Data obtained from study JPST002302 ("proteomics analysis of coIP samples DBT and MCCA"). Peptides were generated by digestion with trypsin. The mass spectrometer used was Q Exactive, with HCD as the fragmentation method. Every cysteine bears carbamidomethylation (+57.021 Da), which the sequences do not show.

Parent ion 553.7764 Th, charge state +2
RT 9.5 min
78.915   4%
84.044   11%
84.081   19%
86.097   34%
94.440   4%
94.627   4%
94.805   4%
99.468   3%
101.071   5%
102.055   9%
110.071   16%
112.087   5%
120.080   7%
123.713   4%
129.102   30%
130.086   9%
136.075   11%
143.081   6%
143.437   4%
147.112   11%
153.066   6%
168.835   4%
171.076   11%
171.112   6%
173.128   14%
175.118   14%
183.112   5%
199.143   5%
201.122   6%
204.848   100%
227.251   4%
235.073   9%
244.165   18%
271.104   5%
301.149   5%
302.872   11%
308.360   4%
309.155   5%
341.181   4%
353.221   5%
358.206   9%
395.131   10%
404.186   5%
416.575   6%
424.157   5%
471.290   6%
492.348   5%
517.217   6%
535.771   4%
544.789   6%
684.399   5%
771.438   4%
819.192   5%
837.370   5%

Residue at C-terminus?
Lysine [K].

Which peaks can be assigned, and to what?
imm(K-NH3)	84.081
imm(L/I)	86.097
y1-H2O	129.102
y1-NH3	130.086
y1	147.112
b2-CH4SO	171.076
b2	235.073
y2	244.165
int SNV	301.149
y3-NH3	341.181
y3	358.206
y4	471.290
y6	684.399
y7	771.438

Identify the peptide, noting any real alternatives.
1. M[+15.9949]STSNVLNPK (confidence 99%)

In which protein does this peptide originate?
Muscular LMNA-interacting protein (Mlip, Q5FW52), residues 311 to 320.

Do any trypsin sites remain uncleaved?
No, none.

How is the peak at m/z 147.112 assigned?
The identity of the m/z 147.112 peak is y1: the last residue (K), charge 1+.

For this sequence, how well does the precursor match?
The mass error is -5.0 ppm, as the calculated m/z is 553.7792.